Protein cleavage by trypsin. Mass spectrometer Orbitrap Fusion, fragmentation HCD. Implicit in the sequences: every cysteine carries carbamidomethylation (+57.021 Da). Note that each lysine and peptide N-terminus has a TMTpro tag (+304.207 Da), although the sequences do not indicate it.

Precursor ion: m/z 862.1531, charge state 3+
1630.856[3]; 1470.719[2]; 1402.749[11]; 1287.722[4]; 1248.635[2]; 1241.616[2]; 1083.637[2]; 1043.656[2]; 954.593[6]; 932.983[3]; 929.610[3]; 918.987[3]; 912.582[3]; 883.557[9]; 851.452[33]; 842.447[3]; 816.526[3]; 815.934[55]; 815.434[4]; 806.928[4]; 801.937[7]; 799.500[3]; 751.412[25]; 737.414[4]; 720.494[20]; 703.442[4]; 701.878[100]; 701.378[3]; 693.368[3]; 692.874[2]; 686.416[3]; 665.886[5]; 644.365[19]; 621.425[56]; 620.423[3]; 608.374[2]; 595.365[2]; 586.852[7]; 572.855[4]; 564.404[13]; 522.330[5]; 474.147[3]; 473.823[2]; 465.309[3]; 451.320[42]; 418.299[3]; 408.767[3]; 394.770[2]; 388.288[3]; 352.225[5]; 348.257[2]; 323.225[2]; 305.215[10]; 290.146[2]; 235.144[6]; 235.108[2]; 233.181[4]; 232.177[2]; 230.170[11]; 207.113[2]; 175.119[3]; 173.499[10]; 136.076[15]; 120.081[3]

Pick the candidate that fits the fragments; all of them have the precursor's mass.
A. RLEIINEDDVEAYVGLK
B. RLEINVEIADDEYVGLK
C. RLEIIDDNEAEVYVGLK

A = RLEIINEDDVEAYVGLK.

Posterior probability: 0.99
Peak labels: 451.320 is y1, 564.404 is y2, 621.425 is y3, 720.494 is y4, 883.557 is y5, 954.593 is y6, 1083.637 is y7, 703.442 is b3, 352.225 is b3^2+, 816.526 is b4, 408.767 is b4^2+, 929.610 is b5, 465.309 is b5^2+, 1043.656 is b6, 522.330 is b6^2+, 586.852 is b7^2+, 1287.722 is b8, 644.365 is b8^2+, 1402.749 is b9, 701.878 is b9^2+, 751.412 is b10^2+, 1630.856 is b11, 815.934 is b11^2+, 851.452 is b12^2+, 932.983 is b13^2+, 686.416 is b3-17, 799.500 is b4-17, 912.582 is b5-17, 692.874 is b9-18^2+, 693.368 is b9-17^2+, 806.928 is b11-18^2+, 842.447 is b12-18^2+, 207.113 is int(AY-28), 235.108 is int(AY), 474.147 is int(NEDD), 136.076 is imm(Y), 305.215 is tag ion